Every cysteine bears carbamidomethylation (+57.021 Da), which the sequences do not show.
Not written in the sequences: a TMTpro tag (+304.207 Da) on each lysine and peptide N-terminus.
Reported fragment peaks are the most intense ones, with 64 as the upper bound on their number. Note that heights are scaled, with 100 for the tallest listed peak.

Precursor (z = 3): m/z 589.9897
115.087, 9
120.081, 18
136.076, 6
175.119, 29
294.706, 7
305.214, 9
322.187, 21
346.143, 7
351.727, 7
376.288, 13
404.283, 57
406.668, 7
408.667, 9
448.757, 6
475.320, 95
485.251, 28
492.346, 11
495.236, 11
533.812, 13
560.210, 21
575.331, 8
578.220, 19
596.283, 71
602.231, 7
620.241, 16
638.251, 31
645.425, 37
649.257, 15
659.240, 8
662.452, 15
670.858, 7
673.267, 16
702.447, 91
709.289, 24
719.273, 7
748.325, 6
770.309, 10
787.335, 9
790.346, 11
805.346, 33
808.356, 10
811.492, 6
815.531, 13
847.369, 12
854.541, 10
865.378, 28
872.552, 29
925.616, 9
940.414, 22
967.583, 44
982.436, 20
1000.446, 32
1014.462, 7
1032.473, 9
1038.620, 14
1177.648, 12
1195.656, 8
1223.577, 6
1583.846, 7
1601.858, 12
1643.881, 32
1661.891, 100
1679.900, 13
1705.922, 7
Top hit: VALTGLTVAEYFR and an aluminium ion in place of three protons (+23.958 Da), position not fixed by the fragments (90%)
Protein match: ATP synthase subunit beta (ATP5F1B, A0A9F2N623); Protein's organism: Python bivittatus; Measured neutral mass: 1766.947 Da
Peaks accounted for: 120.081 -> imm(F) | 136.076 -> imm(Y) | 175.119 -> y(1) | 305.214 -> whole tag | 322.187 -> y(2) | 346.143 -> y(5)-18(2+) | 376.288 -> a(1) | 404.283 -> b(1) | 475.320 -> b(2) | 485.251 -> y(3) | 620.241 -> y(4)-18 | 638.251 -> y(4) | 709.289 -> y(5) | 790.346 -> y(6)-18 | 808.356 -> y(6)

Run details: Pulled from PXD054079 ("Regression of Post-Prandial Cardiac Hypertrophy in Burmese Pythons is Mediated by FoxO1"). The sample comes from Python bivittatus. Recorded for this sample: material: heart ventricle tissue; mixed: pooled feeding timepoints (TMT multiplex). Protease for the digest: trypsin. What were the spectra measured on? Q Exactive HF-X. Fragment peaks have been charge-reduced to 1+ wherever their charge could be determined.